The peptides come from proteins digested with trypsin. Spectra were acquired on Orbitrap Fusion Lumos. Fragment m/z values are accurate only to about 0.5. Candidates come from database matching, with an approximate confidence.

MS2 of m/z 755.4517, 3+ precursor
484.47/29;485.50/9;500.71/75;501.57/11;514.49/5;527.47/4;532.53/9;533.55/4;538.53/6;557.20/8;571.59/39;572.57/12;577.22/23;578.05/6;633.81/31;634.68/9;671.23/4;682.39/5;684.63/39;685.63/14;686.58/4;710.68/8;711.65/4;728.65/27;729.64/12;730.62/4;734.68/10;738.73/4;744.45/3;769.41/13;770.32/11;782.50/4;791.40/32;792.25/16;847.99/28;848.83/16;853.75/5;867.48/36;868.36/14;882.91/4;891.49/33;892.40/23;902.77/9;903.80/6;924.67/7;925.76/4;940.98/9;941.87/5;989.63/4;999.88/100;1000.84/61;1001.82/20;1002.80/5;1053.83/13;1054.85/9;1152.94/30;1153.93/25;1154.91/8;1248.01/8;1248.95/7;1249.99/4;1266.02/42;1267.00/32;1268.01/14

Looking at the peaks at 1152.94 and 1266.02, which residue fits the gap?
Measured gap 113.08 versus residue mass 113.08: a match to leucine or isoleucine (L/I).

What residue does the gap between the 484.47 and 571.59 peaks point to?
The difference is 87.12, which corresponds to serine (S), residue mass 87.03.

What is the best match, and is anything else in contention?
* LGLTFPVPVEVLPFAISPVLR (confidence 99%)

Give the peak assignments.
484.47 y(4), 485.50 y(4) iso1, 500.71 y(9)^2, 514.49 b(5)-H2O, 527.47 b(10)^2, 532.53 b(5), 533.55 b(5) iso1, 557.20 y(10)^2, 571.59 y(5), 572.57 y(5) iso1, 577.22 b(11)^2, 633.81 b(12)^2, 671.23 y(12)^2, 684.63 y(6), 685.63 y(6) iso1, 710.68 b(7)-H2O, 711.65 b(7)-H2O iso1, 728.65 b(7), 729.64 b(7) iso1, 738.73 y(7)-NH3, 769.41 y(14)^2, 791.40 b(15)^2, 847.99 b(16)^2, 867.48 y(16)^2, 891.49 b(17)^2, 902.77 y(8), 903.80 y(8) iso1, 924.67 b(9), 925.76 b(9) iso1, 940.98 y(17)^2, 999.88 y(9), 1000.84 y(9) iso1, 1053.83 b(10), 1054.85 b(10) iso1, 1152.94 b(11), 1153.93 b(11) iso1, 1266.02 b(12), 1267.00 b(12) iso1

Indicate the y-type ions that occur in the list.
y4, y5, y6, y8, y9, y10, y12, y14, y16 and y17.

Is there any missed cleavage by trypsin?
The peptide contains none.

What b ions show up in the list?
b5, b7, b9, b10, b11, b12, b15, b16 and b17.

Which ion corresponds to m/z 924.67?
m/z 924.67, ion b(9), the first 9 residues (LGLTFPVPV), charge 1+.